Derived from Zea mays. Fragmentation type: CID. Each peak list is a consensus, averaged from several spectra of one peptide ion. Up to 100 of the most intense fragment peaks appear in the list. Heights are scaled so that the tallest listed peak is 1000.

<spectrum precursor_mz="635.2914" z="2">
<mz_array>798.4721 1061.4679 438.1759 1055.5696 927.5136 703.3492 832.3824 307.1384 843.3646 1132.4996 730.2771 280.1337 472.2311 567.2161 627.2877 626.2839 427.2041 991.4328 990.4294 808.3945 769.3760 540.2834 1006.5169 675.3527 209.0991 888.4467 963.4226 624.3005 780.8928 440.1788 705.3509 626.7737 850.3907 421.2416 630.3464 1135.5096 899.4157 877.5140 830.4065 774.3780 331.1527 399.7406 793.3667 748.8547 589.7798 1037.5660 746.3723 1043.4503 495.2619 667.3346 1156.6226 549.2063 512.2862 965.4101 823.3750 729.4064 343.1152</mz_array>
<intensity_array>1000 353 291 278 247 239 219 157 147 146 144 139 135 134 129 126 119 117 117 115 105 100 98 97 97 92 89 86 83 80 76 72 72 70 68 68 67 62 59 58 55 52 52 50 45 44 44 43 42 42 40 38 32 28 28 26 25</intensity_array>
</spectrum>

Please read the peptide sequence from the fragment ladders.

The precursor m/z of 635.2914 at charge 2+ translates to a neutral mass of 1268.568 Da.

y ladder as read from the C-terminus, with water plus a proton (19.018) as the base:
y? 307.1384: +288.1206 = residues left unassigned
y? 438.1759: +131.0375 = M
y? 567.2161: +129.0402 = E
y? 730.2771: +163.0610 = Y
y? 843.3646: +113.0875 = L/I
y? 990.4294: +147.0648 = F
y? 1061.4679: +71.0385 = A
y? 1132.4996: +71.0317 = A
What remains between the final y ion and the whole peptide (MH+)? 137.08 = H

b ladder (N-terminus first), start = proton (1.007):
b2 209.0991: +208.0918 = possibly A + H
b3 280.1337: +71.0346 = A
b4 427.2041: +147.0704 = F
b5 540.2834: +113.0793 = L/I
b6 703.3492: +163.0658 = Y
b7 832.3824: +129.0332 = E
b8 963.4226: +131.0402 = M
Last b ion to whole peptide (MH+, less water): 288.14 = residues left unassigned

These steps get as far as HAAFLYEM{288.1206}, leaving the gaps open. Each L may be isoleucine.

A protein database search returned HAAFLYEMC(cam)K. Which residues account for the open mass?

Gap 288.1206 -> C(cam)K (288.126)
Total: 1268.568 Da calculated, 1268.568 Da from the precursor.

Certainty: secure
Interpreted peaks:
y2 307.1384
y3 438.1759
y4 567.2161
y5 730.2771
y6 843.3646
y7 990.4294
y8 1061.4679
y9 1132.4996
b2 209.0991
b3 280.1337
b4 427.2041
b5 540.2834
b6 703.3492
b7 832.3824
b8 963.4226
y4-H2O 549.2063
y8-H2O 1043.4503
a5 512.2862
a6 675.3527
precursor-H2O++ 626.2839
precursor-NH3++ 626.7737
y7 M+1 991.4328